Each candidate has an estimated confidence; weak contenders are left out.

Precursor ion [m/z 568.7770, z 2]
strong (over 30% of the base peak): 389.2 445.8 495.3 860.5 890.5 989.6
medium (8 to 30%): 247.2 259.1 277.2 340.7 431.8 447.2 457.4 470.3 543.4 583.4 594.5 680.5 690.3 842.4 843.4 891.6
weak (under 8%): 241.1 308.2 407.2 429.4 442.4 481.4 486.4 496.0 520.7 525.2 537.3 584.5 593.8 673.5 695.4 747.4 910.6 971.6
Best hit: VINDTFGIEE (0.99)
Modifications: none
Calculated monoisotopic mass: 1135.5397 Da
Share of listed intensity explained: 38%
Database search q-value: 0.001
Observed mass: 1135.539 Da
Order not shown by the fragments: V1-D4
Fragment ions:
y(2)-H2O: 259.1
y(2): 277.2
b(4): 442.4
y(4): 447.2
b(5)-H2O: 525.2
b(5): 543.4
y(5): 594.5
b(6)-NH3: 673.5
b(6): 690.3
y(6): 695.4
b(7): 747.4
b(8)-H2O: 842.4
b(8)-NH3: 843.4
b(8): 860.5
b(9)-H2O: 971.6
b(9): 989.6

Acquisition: Sample from Schizosaccharomyces pombe OY26. The protease used was Glu-C. For these measurements the instrument was LTQ Orbitrap Elite and fragmentation was done by CID. Expect fragment mass errors of up to 0.5 m/z.